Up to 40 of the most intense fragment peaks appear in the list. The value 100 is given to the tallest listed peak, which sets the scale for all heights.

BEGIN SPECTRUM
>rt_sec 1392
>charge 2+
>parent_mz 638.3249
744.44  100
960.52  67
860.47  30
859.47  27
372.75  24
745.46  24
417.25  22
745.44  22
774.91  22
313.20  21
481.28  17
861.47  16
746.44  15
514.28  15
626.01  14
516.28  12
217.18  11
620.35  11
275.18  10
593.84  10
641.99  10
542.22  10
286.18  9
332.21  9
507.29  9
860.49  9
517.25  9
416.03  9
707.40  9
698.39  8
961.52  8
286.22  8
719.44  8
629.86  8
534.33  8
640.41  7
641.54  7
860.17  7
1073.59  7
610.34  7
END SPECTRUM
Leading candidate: AMITDPMDLLR
ID confidence: 0.99
Modifications: none | Precursor error: -0.8 ppm | Intensity explained: 45%
Interpreted peaks: y6^2 = 372.75 | b4 = 417.25 | b5-18 = 514.28 | y4 = 516.28 | y6 = 744.44 | y6 iso1 = 745.44 | y7 = 859.47 | y8 = 960.52 | y8 iso1 = 961.52

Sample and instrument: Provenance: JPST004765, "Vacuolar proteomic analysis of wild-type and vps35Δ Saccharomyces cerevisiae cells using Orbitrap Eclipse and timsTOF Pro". Source species: Saccharomyces cerevisiae. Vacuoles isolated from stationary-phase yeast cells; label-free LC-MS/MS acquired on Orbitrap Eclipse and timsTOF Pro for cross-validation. The protease used was trypsin. MS2 resolution: low (0.5 m/z tolerance).